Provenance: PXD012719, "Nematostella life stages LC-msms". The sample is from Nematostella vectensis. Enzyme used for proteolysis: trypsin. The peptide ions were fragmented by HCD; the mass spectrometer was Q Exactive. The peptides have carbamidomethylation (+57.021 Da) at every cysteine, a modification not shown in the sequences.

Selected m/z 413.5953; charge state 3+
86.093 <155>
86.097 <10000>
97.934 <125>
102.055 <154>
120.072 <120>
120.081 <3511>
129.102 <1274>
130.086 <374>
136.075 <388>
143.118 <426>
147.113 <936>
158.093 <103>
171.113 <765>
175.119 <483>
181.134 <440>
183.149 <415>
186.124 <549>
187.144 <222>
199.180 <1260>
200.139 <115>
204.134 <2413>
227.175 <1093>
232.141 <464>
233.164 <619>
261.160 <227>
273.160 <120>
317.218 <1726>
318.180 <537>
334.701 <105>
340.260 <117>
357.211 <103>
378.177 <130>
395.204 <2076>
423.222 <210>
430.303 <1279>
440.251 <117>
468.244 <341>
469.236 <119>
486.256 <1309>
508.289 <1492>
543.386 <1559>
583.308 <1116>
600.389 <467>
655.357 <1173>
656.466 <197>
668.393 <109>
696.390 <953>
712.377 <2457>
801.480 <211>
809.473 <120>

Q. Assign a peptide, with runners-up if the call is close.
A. KVEEPILLLGK, 99%

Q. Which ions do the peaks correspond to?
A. 86.10 L/I immonium; 102.06 E immonium; 129.10 y1-H2O; 130.09 y1-NH3; 143.12 LG-CO internal; 147.11 y1; 171.11 LG internal; 186.12 y2-H2O; 199.18 IL-CO internal; 204.13 y2; 227.18 IL internal; 317.22 y3; 340.26 ILL internal; 357.21 b3; 430.30 y4; 468.24 b4-H2O; 486.26 b4; 543.39 y5; 583.31 b5; 656.47 y6; 668.39 a6; 696.39 b6; 809.47 b7

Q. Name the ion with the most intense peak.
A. At m/z 86.097 the ion is L/I immonium, which denotes the immonium ion of leucine or isoleucine.

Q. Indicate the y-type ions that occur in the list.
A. y1, y2, y3, y4, y5 and y6.

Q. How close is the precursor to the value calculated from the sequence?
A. The computed m/z is 413.5955; the error is therefore -0.4 ppm.